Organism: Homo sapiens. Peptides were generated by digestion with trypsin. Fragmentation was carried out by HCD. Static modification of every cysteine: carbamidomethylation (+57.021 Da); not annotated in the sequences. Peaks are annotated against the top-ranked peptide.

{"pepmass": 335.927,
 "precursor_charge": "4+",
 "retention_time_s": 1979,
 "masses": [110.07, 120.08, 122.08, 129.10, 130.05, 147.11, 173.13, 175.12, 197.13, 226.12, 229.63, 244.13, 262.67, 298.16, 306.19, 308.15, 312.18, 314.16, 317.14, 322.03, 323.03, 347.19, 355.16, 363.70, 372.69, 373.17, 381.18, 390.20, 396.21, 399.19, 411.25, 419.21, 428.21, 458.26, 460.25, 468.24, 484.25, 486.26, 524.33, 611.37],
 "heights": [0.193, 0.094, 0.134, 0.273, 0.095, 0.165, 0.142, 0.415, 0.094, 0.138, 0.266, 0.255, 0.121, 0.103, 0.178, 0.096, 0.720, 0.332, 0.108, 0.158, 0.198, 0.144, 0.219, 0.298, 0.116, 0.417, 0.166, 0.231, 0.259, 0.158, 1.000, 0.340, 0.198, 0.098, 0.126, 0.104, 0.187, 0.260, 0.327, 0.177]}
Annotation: [(175.12, "y1 +R"), (312.18, "y2 +H"), (411.25, "y3 +V"), (524.33, "y4 +I"), (262.67, "y4++"), (611.37, "y5 +S"), (306.19, "y5++"), (363.70, "y6++ +N[Deamidated]"), (244.13, "b2 +KD"), (373.17, "b3 +E"), (486.26, "b4 +I"), (308.15, "b5++ +E"), (419.21, "y7-H2O++"), (226.12, "b2-H2O"), (355.16, "b3-H2O"), (468.24, "b4-H2O"), (458.26, "a4"), (110.07, "H immonium")]
Proposed peptide: KDEIEN[Deamidated]SIVHR
How sure: 0.99
Modifications: deamidation on N6
Molecular formula: C56H93N17O21
Calculated monoisotopic mass: 1339.6732 Da
Intensity explained: 59%
Cleavages seen: 9 of 10
Protein match: U3 small nucleolar RNA-associated protein 6 homolog (UTP6, Q9NYH9)
Neutral mass: 1339.679 Da
Order not shown by the fragments: K1-D2